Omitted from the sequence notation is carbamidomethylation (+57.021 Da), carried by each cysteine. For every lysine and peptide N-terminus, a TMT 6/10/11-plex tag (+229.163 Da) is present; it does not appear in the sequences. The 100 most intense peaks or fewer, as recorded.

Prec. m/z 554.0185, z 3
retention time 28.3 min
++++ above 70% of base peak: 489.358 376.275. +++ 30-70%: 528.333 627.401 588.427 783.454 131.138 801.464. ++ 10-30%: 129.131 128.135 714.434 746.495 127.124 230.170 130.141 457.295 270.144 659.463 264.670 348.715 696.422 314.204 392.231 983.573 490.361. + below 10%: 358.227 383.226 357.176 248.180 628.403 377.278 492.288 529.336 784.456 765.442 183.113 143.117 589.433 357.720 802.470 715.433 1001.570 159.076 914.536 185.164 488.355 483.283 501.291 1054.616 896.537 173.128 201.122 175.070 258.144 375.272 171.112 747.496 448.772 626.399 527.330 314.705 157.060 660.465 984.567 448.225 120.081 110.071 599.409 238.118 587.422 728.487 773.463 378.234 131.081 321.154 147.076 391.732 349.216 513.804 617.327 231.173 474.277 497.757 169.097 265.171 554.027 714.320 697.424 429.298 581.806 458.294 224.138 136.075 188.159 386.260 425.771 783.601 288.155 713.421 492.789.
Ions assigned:
376.28  y1
489.36  y2
588.43  y3
659.46  y4
746.50  y5
358.23  b1
457.30  b2
528.33  b3
627.40  b4
714.43  b5
801.46  b6
1001.57  b8
728.49  y5-H2O
696.42  b5-H2O
783.45  b6-H2O
896.54  b7-H2O
983.57  b8-H2O
429.30  a2
599.41  a4
131.08  SA-CO internal
143.12  VA-CO internal
147.08  SS-CO internal
157.06  SS-H2O internal
159.08  SA internal
171.11  VA internal
173.13  SL-CO internal
175.07  SS internal
183.11  SL-H2O internal
201.12  SL internal
258.14  AVS internal
270.14  SSL-H2O internal
288.16  SSL internal
230.17  cleaved tag
127.12  tag reporter
128.14  tag reporter
129.13  tag reporter
130.14  tag reporter
131.14  tag reporter
231.17  cleaved tag 13C
377.28  y1 13C
458.29  b2 13C
490.36  y2 13C
529.34  b3 13C
589.43  y3 13C
628.40  b4 13C
660.47  y4 13C
697.42  b5-H2O 13C
715.43  b5 13C
747.50  y5 13C
784.46  b6-H2O 13C
802.47  b6 13C
Shortlist: {"QVAVSSLSAVIK": "99%"}
Modifications: only the fixed ones | Molecular formula: C69[13C]8H136N16[15N]2O21 | Matched intensity: 80% | Bond coverage: 11 of 11 | Measured neutral mass: 1659.034 Da | Stretches of unproven order: none

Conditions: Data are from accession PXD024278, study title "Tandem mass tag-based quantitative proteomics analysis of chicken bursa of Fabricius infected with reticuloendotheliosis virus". Organism(s): Gallus gallus. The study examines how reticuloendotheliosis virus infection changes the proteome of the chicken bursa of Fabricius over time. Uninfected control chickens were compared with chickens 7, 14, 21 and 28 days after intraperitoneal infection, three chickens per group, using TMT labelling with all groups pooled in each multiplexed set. Conditions of this sample: strain: specific-pathogen-free chicken; material: bursa of Fabricius; fraction: 5. Protease used: trypsin. Instrument: Q Exactive Plus, HCD.